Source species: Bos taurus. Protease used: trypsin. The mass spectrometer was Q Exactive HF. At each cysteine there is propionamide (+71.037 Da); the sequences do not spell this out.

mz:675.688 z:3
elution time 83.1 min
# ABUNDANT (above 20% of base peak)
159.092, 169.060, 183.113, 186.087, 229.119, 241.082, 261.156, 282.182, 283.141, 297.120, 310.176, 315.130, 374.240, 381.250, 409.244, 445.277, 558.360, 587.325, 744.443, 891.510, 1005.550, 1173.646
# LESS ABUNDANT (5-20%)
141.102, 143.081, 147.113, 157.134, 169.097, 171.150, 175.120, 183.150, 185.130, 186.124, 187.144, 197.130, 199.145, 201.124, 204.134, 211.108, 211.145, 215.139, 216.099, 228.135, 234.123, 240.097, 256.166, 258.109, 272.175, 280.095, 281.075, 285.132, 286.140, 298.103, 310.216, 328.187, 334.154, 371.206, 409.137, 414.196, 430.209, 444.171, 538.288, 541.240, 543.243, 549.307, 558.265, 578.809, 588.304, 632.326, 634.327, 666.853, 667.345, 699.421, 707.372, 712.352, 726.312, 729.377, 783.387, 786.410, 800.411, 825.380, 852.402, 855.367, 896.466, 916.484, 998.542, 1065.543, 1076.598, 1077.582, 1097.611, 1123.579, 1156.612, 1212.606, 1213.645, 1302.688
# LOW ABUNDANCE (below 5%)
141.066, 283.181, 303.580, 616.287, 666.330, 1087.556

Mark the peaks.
{"y11": 1173.646, "b3": 310.176, "y6": 558.360, "y7": 744.443, "y3": 261.156, "y5": 445.277, "b4": 409.244, "a4": 381.250, "y4": 374.240, "int. GQ": 186.087, "int. VE": 229.119, "y11++": 587.325, "y8": 891.510, "y9": 1005.550, "int. EGQ-H2O": 297.120, "W immonium": 159.092, "int. EGQ": 315.130, "a3": 282.182, "int. PAN": 283.141, "a2": 183.113, "b5": 538.288, "int. QE": 258.109, "y10": 1076.598, "y12": 1302.688, "y1": 147.113, "int. EGQE": 444.171, "int. VV-CO": 171.150, "int. VE-CO": 201.124, "y2": 204.134, "int. PA": 169.097, "int. VV": 199.145, "int. PANF": 430.209, "int. VVE": 328.187, "y11-NH3": 1156.612, "int. VEG": 286.140, "int. PA-CO": 141.102, "y11-NH3++": 578.809, "int. PANFWL": 729.377, "y2-H2O": 186.124, "int. VEGQ": 414.196, "int. WLA": 371.206, "int. FW": 334.154, "int. LA": 185.130, "b2": 211.108, "int. LA-CO": 157.134, "int. LGG": 228.135, "int. QE-H2O": 240.097, "int. PANFW": 616.287}

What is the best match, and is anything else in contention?
  (pyro)-QVVVEGQEPANFWLALGGK (99%)
Another precursor seems to contribute: AALAEITEMVAQLHGTMIK (3+, m/z 676.36): b2 143.081, b3 256.166, y5 549.307, y9 998.542, y10 1097.611